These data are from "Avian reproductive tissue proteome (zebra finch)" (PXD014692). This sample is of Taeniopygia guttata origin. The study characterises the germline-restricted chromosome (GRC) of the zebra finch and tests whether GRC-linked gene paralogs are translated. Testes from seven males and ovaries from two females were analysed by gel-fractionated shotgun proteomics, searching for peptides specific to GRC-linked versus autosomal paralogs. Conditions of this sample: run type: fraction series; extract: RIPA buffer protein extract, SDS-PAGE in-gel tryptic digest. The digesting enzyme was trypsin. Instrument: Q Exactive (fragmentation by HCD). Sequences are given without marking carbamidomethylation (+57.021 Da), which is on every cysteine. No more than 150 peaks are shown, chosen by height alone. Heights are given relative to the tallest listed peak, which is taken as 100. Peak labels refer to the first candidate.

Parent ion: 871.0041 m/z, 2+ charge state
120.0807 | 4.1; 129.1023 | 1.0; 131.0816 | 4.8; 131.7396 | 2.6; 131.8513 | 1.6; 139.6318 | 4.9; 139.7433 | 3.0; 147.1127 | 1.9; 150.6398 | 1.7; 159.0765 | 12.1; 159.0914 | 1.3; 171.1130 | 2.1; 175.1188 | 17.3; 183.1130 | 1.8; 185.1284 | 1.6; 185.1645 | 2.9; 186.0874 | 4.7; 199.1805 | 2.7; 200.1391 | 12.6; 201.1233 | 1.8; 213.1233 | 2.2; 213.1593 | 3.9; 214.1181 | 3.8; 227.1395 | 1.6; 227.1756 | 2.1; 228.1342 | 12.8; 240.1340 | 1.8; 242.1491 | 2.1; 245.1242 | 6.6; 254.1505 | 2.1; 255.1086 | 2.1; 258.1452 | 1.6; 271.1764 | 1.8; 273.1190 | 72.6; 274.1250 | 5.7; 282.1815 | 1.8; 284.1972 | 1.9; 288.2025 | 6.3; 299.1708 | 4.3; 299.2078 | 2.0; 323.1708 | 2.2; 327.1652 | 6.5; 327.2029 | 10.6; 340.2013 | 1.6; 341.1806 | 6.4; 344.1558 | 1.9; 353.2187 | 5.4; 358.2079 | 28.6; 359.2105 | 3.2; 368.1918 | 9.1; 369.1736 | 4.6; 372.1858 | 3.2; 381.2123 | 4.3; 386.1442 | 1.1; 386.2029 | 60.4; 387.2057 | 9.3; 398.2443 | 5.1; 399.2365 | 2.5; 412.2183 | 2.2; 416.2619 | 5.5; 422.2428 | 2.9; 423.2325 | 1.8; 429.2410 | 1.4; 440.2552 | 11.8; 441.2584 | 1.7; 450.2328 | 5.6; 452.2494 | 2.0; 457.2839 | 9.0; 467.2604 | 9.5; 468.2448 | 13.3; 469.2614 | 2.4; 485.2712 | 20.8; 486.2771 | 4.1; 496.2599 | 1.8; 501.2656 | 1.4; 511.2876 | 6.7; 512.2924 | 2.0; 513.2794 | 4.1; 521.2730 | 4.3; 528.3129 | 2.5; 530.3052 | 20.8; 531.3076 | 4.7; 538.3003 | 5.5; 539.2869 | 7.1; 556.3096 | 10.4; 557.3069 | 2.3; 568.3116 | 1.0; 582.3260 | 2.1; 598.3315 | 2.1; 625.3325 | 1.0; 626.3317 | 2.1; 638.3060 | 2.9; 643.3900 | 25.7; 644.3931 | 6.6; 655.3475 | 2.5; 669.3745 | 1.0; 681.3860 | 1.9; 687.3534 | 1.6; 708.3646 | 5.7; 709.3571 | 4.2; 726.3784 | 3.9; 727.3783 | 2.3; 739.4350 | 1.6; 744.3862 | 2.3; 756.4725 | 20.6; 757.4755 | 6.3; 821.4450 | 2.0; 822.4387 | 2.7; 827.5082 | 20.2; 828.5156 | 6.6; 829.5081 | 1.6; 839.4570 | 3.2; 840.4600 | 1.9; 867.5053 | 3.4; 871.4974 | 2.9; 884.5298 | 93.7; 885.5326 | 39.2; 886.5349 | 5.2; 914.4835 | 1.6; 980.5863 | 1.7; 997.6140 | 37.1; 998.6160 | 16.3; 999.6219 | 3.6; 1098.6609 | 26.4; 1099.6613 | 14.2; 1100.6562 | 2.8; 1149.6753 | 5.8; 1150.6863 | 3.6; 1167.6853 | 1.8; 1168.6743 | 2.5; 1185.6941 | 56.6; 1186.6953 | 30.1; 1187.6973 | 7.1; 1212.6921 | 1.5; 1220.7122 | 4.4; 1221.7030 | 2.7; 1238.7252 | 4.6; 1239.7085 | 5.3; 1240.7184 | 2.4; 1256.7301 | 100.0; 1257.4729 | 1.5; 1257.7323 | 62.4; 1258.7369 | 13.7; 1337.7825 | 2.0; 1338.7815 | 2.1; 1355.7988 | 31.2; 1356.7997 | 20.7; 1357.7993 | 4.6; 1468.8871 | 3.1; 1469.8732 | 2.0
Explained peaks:
* 131.0816 = a_2
* 159.0765 = b_2
* 171.1130 = int VA
* 175.1188 = y_1
* 185.1284 = int AI
* 185.1645 = int LV-CO
* 186.0874 = int AN
* 199.1805 = int IL-CO
* 200.1391 = int NL-CO
* 213.1593 = int LV
* 227.1756 = int IL
* 228.1342 = int NL
* 240.1340 = int VAS-H2O
* 242.1491 = int QL
* 245.1242 = a_3
* 255.1086 = b_3-H2O
* 258.1452 = int VAS
* 271.1764 = y_2-NH3
* 273.1190 = b_3
* 274.1250 = b_3 isotope
* 284.1972 = int LVA
* 288.2025 = y_2
* 299.1708 = int ANL
* 327.2029 = int NLV
* 358.2079 = a_4
* 359.2105 = a_4 isotope
* 368.1918 = b_4-H2O
* 369.1736 = b_4-NH3
* 386.2029 = b_4
* 387.2057 = b_4 isotope
* 399.2365 = y_3-NH3
* 416.2619 = y_3
* 467.2604 = b_5-H2O
* 468.2448 = b_5-NH3
* 485.2712 = b_5
* 486.2771 = b_5 isotope
* 512.2924 = y_4-H2O
* 513.2794 = y_4-NH3
* 528.3129 = a_6
* 530.3052 = y_4
* 531.3076 = y_4 isotope
* 538.3003 = b_6-H2O
* 539.2869 = b_6-NH3
* 556.3096 = b_6
* 625.3325 = b_7-H2O
* 643.3900 = y_5
* 644.3931 = y_5 isotope
* 726.3784 = b_8-H2O
* 727.3783 = b_8-H2O isotope
* 744.3862 = b_8
* 756.4725 = y_6
* 757.4755 = y_6 isotope
* 827.5082 = y_7
* 828.5156 = y_7 isotope
* 839.4570 = b_9-H2O
* 840.4600 = b_9-H2O isotope
* 867.5053 = y_8-NH3
* 884.5298 = y_8
* 885.5326 = y_8 isotope
* 886.5349 = y_8 2nd isotope
* 980.5863 = y_9-NH3
* 997.6140 = y_9
* 998.6160 = y_9 isotope
* 999.6219 = y_9 2nd isotope
* 1098.6609 = y_10
* 1099.6613 = y_10 isotope
* 1100.6562 = y_10 2nd isotope
* 1167.6853 = y_11-H2O
* 1168.6743 = y_11-NH3
* 1185.6941 = y_11
* 1186.6953 = y_11 isotope
* 1187.6973 = y_11 2nd isotope
* 1238.7252 = y_12-H2O
* 1239.7085 = y_12-NH3
* 1240.7184 = y_12-NH3 isotope
* 1256.7301 = y_12
* 1257.7323 = y_12 isotope
* 1258.7369 = y_12 2nd isotope
* 1337.7825 = y_13-H2O
* 1338.7815 = y_13-NH3
* 1355.7988 = y_13
* 1356.7997 = y_13 isotope
* 1357.7993 = y_13 2nd isotope
* 1468.8871 = y_14
What it could be: {"SANLVASTLGAILNQLR": "99%"}
Molecular formula: C75H133N23O24
Calculated mass: 1739.9894 Da
Precursor mass error: +2.4 ppm
Bond coverage: 15 of 16
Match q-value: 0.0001
Source protein: hexokinase (LOC100226456, A0A674G7V1)
Measured neutral mass: 1739.994 Da
Order taken from the database: S1-A2